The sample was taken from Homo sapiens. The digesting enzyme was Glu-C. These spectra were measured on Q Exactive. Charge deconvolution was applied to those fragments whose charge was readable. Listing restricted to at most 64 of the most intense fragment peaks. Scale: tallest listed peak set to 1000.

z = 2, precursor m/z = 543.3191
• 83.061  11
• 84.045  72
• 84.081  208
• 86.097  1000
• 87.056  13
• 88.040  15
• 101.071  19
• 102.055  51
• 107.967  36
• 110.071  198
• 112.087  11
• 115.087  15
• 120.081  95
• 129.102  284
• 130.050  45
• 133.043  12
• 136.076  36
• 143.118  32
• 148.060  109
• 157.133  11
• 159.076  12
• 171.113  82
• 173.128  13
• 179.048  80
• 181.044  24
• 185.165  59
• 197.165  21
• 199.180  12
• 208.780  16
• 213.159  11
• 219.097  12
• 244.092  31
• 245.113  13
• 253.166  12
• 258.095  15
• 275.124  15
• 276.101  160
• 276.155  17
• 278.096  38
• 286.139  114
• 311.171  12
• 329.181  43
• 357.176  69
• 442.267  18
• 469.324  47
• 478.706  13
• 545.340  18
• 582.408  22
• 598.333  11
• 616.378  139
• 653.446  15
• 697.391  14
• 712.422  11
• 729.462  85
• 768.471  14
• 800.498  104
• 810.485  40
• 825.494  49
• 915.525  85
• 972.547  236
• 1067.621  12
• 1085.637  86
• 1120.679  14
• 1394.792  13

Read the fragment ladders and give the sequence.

The precursor, m/z 543.3191 with charge state 2+, has neutral mass 1084.624 Da.

The y ions, taken from the C-terminus, build up from water plus a proton (19.018):
y1 148.060: +129.042 = E
y2 276.155: +128.095 = K
y4 545.340: +269.185 = a gap consistent with L/I + R
y5 616.378: +71.038 = A
y6 729.462: +113.084 = L/I
y7 800.498: +71.036 = A
y8 915.525: +115.027 = D
y9 972.547: +57.022 = G
The gap from the last y ion to the whole peptide (MH+) is 113.08, which corresponds to L/I

b fragments, read from the N-terminus, starting with one proton (1.007):
b2 171.113: +170.106 = a gap consistent with A + V, or G + L/I
b3 286.139: +115.026 = D
b4 357.176: +71.037 = A
b 697.391: +340.215 = an unread stretch
b 810.485: +113.094 = L/I
Beyond the last b ion, up to the whole peptide (MH+, less water): 257.14 = a gap consistent with A + W, or E + K, or R + T

Between the cleavages of b 697.391 and y 545.340, by the precursor mass: 156.09 = R

Spectrum assigned to IGDAIARLKE (calc. 1084.624 Da). The masses do not tell L from I, so that choice is not read from the ladders.

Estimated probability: 99%
Annotation:
mz,ion
148.060,y1
276.155,y2
545.340,y4
616.378,y5
729.462,y6
800.498,y7
915.525,y8
972.547,y9
171.113,b2
286.139,b3
357.176,b4
697.391,b7
810.485,b8
130.050,y1-H2O
143.118,a2
329.181,a4
1085.637,parent
244.092,int. GDA
469.324,int. ARLK
84.045,immonium E-H2O
84.081,immonium K-NH3
86.097,immonium L/I
88.040,immonium D
102.055,immonium E
112.087,immonium R-NH3